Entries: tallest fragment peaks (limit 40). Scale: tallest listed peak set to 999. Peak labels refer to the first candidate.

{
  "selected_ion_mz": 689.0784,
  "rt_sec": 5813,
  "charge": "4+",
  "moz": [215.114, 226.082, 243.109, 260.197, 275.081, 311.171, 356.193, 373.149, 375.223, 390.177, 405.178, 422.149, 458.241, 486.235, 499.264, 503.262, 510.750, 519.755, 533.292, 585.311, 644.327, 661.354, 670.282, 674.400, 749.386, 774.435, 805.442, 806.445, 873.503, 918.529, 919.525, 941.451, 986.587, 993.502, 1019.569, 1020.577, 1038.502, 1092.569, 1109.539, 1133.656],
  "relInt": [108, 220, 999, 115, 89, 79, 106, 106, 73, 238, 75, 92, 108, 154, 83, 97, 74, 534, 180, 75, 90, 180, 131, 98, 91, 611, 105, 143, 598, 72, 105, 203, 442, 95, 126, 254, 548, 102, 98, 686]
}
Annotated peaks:
499.264  y5
941.451  y9
1038.502  y10 +P
519.755  y10^2+
1109.539  y11 +A
749.386  b7
993.502  b9 +PF
1092.569  b10 +V
510.750  y10-H2O^2+
422.149  internal-C(+57.02)NF
ID: AIESGKYPFVMC(+57.02)NFAPPDMVGHTGK (90%)
Precursor error: +1.2 ppm | Explained intensity: 23% | Cleavages seen: 7 of 24 | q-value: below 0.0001 | Source protein: 2,3-bisphosphoglycerate-independent phosphoglycerate mutase (NEMVEDRAFT_v1g183697, A7RZB7) | Residues: 388-412 | Organism: Nematostella vectensis | Residues whose order the peaks leave open: A1-Y7, P8-F9, M11-F14, P17-V20, G21-K25

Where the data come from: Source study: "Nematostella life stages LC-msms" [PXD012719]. Origin (species): Nematostella vectensis. The proteins underwent trypsin digestion. Acquired on Q Exactive with HCD.